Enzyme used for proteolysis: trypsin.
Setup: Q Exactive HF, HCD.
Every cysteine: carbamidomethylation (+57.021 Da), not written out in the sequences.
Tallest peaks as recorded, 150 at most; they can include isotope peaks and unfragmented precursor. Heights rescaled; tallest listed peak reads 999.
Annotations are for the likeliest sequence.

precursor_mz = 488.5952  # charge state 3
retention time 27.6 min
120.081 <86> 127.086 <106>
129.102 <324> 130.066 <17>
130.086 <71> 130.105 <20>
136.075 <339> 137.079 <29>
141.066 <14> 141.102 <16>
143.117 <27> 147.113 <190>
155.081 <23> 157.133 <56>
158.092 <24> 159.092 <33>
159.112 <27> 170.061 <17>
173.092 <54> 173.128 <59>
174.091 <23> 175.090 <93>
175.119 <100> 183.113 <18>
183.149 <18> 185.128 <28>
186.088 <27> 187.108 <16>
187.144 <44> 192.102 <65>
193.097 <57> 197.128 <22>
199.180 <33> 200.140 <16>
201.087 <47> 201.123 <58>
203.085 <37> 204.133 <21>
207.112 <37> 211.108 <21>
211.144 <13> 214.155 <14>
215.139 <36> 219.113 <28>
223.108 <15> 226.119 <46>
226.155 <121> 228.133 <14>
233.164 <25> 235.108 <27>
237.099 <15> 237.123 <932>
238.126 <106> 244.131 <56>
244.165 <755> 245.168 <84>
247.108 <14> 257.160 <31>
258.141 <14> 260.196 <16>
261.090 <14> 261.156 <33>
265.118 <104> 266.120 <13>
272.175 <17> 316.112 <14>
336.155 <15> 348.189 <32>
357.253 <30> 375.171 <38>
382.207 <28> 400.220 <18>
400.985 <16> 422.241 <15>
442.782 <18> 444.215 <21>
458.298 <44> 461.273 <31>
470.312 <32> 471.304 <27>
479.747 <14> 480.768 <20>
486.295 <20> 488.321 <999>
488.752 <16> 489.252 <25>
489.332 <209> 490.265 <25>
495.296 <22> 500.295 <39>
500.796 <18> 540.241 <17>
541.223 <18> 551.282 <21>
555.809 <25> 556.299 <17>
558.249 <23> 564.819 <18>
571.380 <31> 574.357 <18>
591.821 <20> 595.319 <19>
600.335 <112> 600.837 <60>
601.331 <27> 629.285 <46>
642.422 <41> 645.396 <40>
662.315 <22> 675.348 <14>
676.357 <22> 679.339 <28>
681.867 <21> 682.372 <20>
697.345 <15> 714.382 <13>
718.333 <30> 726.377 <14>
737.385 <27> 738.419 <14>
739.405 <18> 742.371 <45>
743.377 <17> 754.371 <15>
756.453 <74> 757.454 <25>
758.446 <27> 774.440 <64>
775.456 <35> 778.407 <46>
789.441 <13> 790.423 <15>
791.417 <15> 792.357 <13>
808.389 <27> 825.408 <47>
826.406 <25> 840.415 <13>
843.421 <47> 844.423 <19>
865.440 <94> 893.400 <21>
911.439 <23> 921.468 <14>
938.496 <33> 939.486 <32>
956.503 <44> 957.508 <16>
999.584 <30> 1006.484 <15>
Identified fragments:
237.123 → a2
244.165 → y2
136.075 → immonium Y
129.102 → y1-H2O
147.113 → y1
226.155 → y2-H2O
600.335 → y11^2
238.126 → a2+i
265.118 → b2
245.168 → y2+i
130.086 → y1-NH3
600.837 → y11^2+i
157.133 → int(AL-CO)
244.131 → int(DK)
173.092 → int(AE-CO)
201.087 → int(AE)
458.298 → y4
187.144 → int(LT-CO)
642.422 → y6
500.295 → y9^2
207.112 → int(YA-CO)
215.139 → int(LT)
571.380 → y5
999.584 → y9
357.253 → y3
137.079 → immonium Y+i
185.128 → int(AL)
235.108 → int(YA)
186.088 → int(NA)
555.809 → y10-H2O^2
158.092 → int(NA-CO)
197.128 → int(LT-H2O)
681.867 → y12^2
893.400 → b8
130.105 → y1-H2O+i
682.372 → y12^2+i
591.821 → y11-NH3^2
442.782 → y8^2
564.819 → y10^2
183.149 → int(IP-CO)
500.796 → y9^2+i
400.220 → int(NALT)
556.299 → y10-NH3^2
336.155 → b3
1006.484 → b9
247.108 → b2-H2O
316.112 → int(AED)
266.120 → b2+i
211.144 → int(IP)
Candidate sequences: {"TYAEDKNALTIPK": "high, 99%"}
Molecular formula: C65H106N16O22 | Theoretical neutral mass: 1462.7668 Da | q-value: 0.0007 | Stretches of unproven order: K6-N7